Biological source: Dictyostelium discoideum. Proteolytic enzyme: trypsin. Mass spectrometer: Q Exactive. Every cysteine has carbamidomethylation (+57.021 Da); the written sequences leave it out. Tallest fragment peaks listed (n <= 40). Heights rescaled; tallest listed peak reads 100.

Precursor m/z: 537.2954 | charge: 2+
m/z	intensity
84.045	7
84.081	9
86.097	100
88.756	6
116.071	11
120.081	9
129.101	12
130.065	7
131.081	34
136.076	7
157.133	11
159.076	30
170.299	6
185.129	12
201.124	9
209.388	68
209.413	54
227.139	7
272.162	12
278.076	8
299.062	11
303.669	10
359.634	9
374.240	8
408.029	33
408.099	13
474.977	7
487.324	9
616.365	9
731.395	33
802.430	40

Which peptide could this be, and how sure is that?
SALADEINLK [secure]

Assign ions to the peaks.
imm. E-18 (84.045); imm. K-17 (84.081); imm. L/I (86.097); y1-18 (129.101); a2 (131.081); int(AL-28) (157.133); b2 (159.076); int(AL) (185.129); b3 (272.162); y3 (374.240); y4 (487.324); y5 (616.365); y6 (731.395); y7 (802.430)

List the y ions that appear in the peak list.
y3, y4, y5, y6 and y7.

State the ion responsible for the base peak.
The peak at m/z 86.097 is imm. L/I: the immonium ion of leucine or isoleucine.